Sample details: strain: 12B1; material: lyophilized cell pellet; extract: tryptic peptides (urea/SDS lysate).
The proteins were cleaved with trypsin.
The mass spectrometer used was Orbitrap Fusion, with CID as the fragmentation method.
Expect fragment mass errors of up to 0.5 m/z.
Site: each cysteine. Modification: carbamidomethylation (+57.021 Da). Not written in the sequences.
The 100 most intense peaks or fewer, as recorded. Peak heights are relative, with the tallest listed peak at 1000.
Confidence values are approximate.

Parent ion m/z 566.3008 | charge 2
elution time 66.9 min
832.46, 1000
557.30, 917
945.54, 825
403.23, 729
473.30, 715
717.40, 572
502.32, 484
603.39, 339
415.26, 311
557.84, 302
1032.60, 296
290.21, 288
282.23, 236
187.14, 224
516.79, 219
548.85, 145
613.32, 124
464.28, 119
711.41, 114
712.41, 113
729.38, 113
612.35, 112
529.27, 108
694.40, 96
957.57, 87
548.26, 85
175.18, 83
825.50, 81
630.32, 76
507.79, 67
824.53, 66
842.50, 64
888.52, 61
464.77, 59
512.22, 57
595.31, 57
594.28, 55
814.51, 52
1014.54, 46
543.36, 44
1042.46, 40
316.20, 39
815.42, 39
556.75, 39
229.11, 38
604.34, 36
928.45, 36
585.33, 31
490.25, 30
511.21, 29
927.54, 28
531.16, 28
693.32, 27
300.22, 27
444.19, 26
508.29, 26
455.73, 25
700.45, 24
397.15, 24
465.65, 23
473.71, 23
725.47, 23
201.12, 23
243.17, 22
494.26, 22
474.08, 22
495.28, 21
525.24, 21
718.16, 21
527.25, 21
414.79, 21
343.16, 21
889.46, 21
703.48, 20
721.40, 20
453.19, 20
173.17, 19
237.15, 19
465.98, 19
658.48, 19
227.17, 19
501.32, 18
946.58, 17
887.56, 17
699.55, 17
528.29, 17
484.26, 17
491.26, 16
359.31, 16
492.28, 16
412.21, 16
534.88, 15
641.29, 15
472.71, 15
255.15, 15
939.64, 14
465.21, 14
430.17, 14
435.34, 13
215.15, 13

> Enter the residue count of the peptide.
The peptide is 10 residues long.

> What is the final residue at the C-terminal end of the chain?
Arginine [R].

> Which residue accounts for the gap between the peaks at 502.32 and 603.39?
Observed 101.07, residue mass 101.05, matched to threonine (T).

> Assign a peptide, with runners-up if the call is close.
#1 VSLDNTVLDR (confidence 99%)

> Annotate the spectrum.
y1 175.18
b2 187.14
b3-H2O 282.23
y2 290.21
b3 300.22
b4-H2O 397.15
y3 403.23
b4 415.26
y8-H2O++ 464.28
y8++ 473.30
y4 502.32
b5-H2O 511.21
b5-NH3 512.22
y9++ 516.79
b5 529.27
p-H2O++ 557.30
y5-H2O 585.33
y5 603.39
y5 iso1 604.34
b6-H2O 612.35
b6-NH3 613.32
b6 630.32
y6-NH3 700.45
b7-H2O 711.41
y6 717.40
b7 729.38
b8-H2O 824.53
b8-NH3 825.50
y7 832.46
b8 842.50
y8-H2O 927.54
y8 945.54
y8 iso1 946.58
b9 957.57
y9-H2O 1014.54
y9 1032.60